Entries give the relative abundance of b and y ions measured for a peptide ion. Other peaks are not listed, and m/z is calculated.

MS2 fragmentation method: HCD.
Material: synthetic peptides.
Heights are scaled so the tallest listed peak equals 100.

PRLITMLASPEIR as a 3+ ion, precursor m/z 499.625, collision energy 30
712.417[100][b6] 672.367[91][y6] 514.298[73][y4]
601.330[70][y5] 257.653[39][y4^2+] 581.377[38][b5]
825.502[34][b7] 288.203[28][y2] 785.452[20][y7]
896.539[15][b8] 301.169[12][y5^2+] 175.119[11][y1]
417.246[11][y3] 356.712[10][b6^2+] 480.329[9][b4]
413.254[7][b7^2+] 983.571[4][b9] 254.161[2][b2]
916.492[2][y8] 291.192[1][b5^2+]

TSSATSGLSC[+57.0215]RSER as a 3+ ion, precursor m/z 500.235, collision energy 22
655.810[100][y12^2+] 576.775[43][y10^2+] 189.087[20][b2]
612.294[20][y11^2+] 699.326[17][y13^2+] 526.251[12][y9^2+]
482.735[5][y8^2+] 347.156[3][b4] 276.119[1][b3]

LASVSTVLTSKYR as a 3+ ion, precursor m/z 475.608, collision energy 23
620.848[100][y11^2+] 656.367[38][y12^2+] 527.798[23][y9^2+]
185.128[21][b2] 577.332[9][y10^2+] 654.357[5][y5]
767.441[5][y6] 272.160[3][b3] 484.282[3][y8^2+]
553.309[2][y4] 866.509[2][y7] 1054.589[2][y9]
384.224[1][y6^2+]

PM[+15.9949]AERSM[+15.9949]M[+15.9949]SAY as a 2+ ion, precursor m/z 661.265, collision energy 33
535.209[100][b9^2+] 245.095[75][b2] 491.693[61][b8^2+]
182.081[54][y1] 1077.434[50][y9] 418.175[41][b7^2+]
570.728[28][b10^2+] 253.118[26][y2] 539.221[17][y9^2+]
1006.397[13][y8] 835.344[12][b7] 601.276[10][b5]
316.133[8][b3] 445.175[8][b4] 1224.469[8][y10]
877.354[7][y7]

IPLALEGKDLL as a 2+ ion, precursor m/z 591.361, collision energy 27
534.819[100][y10^2+] 858.493[24][y8] 211.144[23][b2]
525.813[19][b10^2+] 469.271[18][b9^2+] 971.577[18][y9]
787.456[16][y7] 395.265[15][b4] 674.372[15][y6]
545.329[13][y5] 937.535[11][b9] 1068.630[11][y10]
324.228[8][b3] 132.102[6][y1] 508.349[6][b5]
1050.619[6][b10] 637.392[5][b6] 245.186[3][y2]
822.508[3][b8]

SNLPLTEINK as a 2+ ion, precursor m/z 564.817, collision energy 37
202.082[100][b2] 814.467[35][y7] 604.330[15][y5]
261.156[12][y2] 407.737[11][y7^2+] 717.414[9][y6]
374.240[8][y3] 315.166[5][b3] 503.282[5][y4]
147.113[3][y1] 927.551[2][y8]

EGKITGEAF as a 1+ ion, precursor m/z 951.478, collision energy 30
428.250[100][b4] 529.298[57][b5] 315.166[44][b3]
786.399[41][b8] 715.362[39][b7] 586.320[21][b6]
765.414[16][y7] 524.235[8][y5]